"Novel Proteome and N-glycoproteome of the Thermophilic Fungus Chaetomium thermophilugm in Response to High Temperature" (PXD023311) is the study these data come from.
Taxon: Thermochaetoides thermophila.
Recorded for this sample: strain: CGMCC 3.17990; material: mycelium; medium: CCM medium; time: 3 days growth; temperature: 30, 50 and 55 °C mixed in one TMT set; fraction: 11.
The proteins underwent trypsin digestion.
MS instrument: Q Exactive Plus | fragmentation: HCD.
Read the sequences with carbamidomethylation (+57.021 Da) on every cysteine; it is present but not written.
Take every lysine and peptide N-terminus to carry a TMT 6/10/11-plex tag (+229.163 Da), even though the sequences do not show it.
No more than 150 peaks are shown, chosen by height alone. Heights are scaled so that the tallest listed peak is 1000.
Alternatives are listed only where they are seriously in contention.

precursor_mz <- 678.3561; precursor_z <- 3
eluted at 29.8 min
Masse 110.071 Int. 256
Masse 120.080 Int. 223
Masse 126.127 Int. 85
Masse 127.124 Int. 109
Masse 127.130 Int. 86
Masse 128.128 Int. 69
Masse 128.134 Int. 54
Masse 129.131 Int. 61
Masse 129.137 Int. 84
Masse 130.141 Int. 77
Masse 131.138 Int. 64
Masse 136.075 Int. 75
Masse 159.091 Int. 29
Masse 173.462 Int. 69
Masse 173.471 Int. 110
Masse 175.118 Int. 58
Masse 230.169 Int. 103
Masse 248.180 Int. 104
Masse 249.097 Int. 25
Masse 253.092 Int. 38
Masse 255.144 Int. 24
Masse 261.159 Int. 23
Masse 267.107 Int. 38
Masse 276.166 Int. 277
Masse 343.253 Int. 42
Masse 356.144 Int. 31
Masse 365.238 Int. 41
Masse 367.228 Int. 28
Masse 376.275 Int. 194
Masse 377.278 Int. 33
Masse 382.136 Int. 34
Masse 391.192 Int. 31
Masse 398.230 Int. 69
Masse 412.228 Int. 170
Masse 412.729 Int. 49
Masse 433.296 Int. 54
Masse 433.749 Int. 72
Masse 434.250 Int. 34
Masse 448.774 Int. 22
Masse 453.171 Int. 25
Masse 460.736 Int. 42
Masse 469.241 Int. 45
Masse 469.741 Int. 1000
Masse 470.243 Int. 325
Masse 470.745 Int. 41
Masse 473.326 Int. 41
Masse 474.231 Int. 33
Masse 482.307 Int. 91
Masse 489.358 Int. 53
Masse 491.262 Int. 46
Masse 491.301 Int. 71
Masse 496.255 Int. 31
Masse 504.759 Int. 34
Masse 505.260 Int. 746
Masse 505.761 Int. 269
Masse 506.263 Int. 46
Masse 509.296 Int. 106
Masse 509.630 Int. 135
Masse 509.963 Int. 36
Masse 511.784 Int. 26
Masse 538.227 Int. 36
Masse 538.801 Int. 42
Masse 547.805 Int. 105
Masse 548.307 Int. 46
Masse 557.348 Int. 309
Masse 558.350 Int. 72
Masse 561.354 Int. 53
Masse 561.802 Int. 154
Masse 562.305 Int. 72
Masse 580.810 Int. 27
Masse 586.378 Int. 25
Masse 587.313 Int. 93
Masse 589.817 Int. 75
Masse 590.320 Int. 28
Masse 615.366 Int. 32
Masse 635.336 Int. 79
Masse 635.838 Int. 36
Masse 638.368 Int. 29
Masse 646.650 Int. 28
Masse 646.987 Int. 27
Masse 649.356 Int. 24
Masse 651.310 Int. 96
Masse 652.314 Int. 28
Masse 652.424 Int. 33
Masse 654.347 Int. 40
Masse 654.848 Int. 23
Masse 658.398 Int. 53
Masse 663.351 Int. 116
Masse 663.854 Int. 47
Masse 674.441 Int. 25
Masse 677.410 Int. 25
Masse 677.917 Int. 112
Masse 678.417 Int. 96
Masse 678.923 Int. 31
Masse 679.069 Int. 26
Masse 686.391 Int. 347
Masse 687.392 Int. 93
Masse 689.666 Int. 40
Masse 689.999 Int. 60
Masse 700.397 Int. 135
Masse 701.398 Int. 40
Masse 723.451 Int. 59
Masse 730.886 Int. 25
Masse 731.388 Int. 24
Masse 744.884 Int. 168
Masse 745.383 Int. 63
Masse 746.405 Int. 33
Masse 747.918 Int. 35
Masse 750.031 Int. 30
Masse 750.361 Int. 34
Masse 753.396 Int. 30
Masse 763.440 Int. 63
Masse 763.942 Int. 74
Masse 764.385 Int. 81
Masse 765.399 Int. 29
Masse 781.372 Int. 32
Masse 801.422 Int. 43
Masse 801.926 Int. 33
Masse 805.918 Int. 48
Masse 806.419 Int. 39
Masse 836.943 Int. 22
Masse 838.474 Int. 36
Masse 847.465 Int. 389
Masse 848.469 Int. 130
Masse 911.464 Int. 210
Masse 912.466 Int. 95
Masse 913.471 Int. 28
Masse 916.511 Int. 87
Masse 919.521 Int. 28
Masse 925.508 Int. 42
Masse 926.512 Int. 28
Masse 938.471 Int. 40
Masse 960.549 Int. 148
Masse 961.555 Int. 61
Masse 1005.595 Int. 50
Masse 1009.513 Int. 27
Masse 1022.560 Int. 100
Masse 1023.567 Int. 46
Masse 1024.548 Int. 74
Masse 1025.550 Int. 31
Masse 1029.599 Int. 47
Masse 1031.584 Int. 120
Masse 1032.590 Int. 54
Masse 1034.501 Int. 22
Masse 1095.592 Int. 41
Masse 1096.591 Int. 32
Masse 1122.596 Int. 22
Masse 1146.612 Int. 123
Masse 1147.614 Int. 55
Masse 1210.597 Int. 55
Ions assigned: 469.741 b6 2+, 505.260 b7 2+, 847.465 y7-CH4SO, 686.391 b4, 470.243 b6 2+ iso1, 557.348 b3, 276.166 y2, 505.761 b7 2+ iso1, 110.071 Imm-H, 120.080 Imm-F, 911.464 y7, 412.228 b5 2+, 561.802 b8 2+, 960.549 y8-CH4SO, 700.397 y6-CH4SO, 848.469 y7-CH4SO iso1, 1146.612 y10-CH4SO, 1031.584 y9-CH4SO, 127.124 tag reporter, 230.169 intact tag, 651.310 y5, 912.466 y7 iso1, 587.313 y5-CH4SO, 687.392 b4 iso1, 127.130 tag reporter, 126.127 tag reporter, 129.137 tag reporter, 635.336 b9 2+, 130.141 tag reporter, 1024.548 y8, 562.305 b8 2+ iso1, 558.350 b3 iso1, 128.128 tag reporter, 131.138 tag reporter, 129.131 tag reporter, 961.555 y8-CH4SO iso1, 175.118 y1, 1147.614 y10-CH4SO iso1, 1032.590 y9-CH4SO iso1, 128.134 tag reporter, 658.398 a4, 412.729 b5 2+ iso1, 506.263 b7 2+ iso2, 460.736 b6-H2O 2+, 343.253 b1, 1095.592 y9, 470.745 b6 2+ iso2, 938.471 b6, 701.398 y6-CH4SO iso1, 253.092 int HD, 267.107 int EH, 538.227 y4, 635.838 b9 2+ iso1, 382.136 int DEH, 474.231 y4-CH4SO, 1096.591 y9 iso1, 391.192 y3, 496.255 b7-H2O 2+, 1025.550 y8 iso1, 652.314 y5 iso1, 913.471 y7 iso2, 1009.513 b7, 453.171 int EHDA, 249.097 int EH-H2O, 261.159 int IF, 1122.596 b8
Peptide: LVDEHDAIFLLM[+15.9949]DTR (confidence 0.99)
Mods: oxidation on M12; Precursor error: -1.8 ppm; Intensity explained: 64%; Bond coverage: 13 of 14; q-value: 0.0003; Protein match: Ubiquitin-like modifier-activating enzyme ATG7 (CTHT_0052280, G0SDM2); Order taken from the database: V2-D3
Probably co-isolated: GTVVCIGLPANAYLK [z=3] - 376.275 y1, 489.358 y2, 586.378 b4, 652.424 y3, 746.405 b5, 916.511 b7, 1005.595 y7, 1029.599 b8